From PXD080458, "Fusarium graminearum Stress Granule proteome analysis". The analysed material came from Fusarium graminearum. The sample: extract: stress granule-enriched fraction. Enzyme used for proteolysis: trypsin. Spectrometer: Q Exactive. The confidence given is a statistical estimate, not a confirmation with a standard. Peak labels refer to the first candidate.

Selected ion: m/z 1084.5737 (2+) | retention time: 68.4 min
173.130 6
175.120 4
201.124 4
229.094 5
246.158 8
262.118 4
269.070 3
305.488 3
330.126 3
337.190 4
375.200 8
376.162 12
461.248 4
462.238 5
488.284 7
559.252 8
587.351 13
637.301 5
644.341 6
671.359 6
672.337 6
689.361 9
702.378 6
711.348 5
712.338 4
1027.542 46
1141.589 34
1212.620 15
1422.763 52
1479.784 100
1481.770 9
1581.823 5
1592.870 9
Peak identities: {"y1": 175.12, "y2": 246.16, "y3": 375.20, "y4": 488.28, "y5": 587.35, "y6": 702.38, "y11": 1212.62, "y13": 1422.76, "y14": 1479.78, "y15": 1592.87, "b2": 201.12, "b4": 462.24, "b6": 689.36, "b10": 1027.54, "b11": 1141.59, "b5-NH3": 559.25, "b6-H2O": 671.36, "b6-NH3": 672.34, "a2": 173.13, "internal NN": 229.09, "internal FN": 262.12, "internal FNN": 376.16}
First choice: TVFNNLGPLANPVEDVLEAR (near certain)
Modified residues: none; Molecular formula: C96H154N26O31; Theoretical neutral mass: 2167.1273 Da; Share of listed intensity explained: 88%; Backbone bonds with an ion: 14 of 19; Measured neutral mass: 2167.133 Da; Stretches of unproven order: T1-V2, F3-N4, P8-L9, P12-E14